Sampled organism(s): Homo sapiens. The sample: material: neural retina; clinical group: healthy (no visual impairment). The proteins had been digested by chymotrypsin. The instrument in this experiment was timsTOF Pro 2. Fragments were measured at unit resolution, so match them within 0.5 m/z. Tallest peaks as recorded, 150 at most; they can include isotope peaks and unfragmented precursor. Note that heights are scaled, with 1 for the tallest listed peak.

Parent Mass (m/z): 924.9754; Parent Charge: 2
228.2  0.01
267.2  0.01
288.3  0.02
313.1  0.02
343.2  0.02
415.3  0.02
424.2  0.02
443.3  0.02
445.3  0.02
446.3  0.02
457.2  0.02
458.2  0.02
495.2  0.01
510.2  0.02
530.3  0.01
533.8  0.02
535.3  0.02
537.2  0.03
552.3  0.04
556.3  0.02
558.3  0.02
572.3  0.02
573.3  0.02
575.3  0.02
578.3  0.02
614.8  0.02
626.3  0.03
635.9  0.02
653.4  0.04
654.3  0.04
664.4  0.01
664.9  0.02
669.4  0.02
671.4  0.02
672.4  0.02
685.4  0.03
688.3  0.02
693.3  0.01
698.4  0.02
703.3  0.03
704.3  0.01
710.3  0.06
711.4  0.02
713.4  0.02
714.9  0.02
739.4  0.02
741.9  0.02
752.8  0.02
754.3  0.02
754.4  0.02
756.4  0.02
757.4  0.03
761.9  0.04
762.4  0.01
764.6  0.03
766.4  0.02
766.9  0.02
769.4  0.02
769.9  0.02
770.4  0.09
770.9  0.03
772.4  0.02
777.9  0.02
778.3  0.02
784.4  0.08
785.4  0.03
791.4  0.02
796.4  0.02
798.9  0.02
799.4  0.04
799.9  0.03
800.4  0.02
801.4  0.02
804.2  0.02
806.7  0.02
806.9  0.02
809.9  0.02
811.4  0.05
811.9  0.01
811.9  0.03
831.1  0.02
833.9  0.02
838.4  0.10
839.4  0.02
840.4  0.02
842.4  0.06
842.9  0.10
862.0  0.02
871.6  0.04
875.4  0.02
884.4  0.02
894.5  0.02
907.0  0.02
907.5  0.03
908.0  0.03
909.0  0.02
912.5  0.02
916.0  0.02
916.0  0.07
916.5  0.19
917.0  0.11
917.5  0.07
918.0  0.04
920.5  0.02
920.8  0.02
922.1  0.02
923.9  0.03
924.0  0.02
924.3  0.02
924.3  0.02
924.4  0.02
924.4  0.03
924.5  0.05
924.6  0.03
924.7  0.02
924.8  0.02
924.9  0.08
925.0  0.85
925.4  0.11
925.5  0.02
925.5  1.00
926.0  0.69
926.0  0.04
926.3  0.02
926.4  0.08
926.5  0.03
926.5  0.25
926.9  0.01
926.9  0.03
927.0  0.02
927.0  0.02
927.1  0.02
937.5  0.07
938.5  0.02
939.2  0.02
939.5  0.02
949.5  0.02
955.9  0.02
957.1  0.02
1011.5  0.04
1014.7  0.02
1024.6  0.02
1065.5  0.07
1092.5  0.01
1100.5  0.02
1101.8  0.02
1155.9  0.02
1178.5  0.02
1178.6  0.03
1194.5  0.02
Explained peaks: y4 at 424.2; y5 at 495.2; y6 at 552.3; y8 at 710.3; y9 at 838.4; y10 at 937.5; y11 at 1065.5; y12 at 1178.6; y16 2+ at 811.9; b2 at 228.2; b4 at 457.2; b5 at 558.3; b6 at 671.4; b7 at 784.4; b8 at 912.5; b9 at 1011.5; b14 2+ at 713.4; b15 2+ at 770.4; y6-NH3 at 535.3; y8-NH3 at 693.3; y10-NH3 at 920.5; b6-NH3 at 654.3; b7-H2O at 766.4; b8-H2O at 894.5; a5 at 530.3; a7 at 756.4; precursor-H2O 2+ at 916.5; y8 iso1 at 711.4; b7 iso1 at 785.4; y9 iso1 at 839.4; y10 iso1 at 938.5
Possible sequences:
#1 VQNDTLLQVKGTGANGSF [confident, 99%]
PTMs: none
Elemental formula: C79H129N23O28
Monoisotopic mass: 1847.9377 Da
Measured neutral mass: 1847.936 Da
Stretches of unproven order: V1-Q2, N3-D4, G11-T12, G16-F18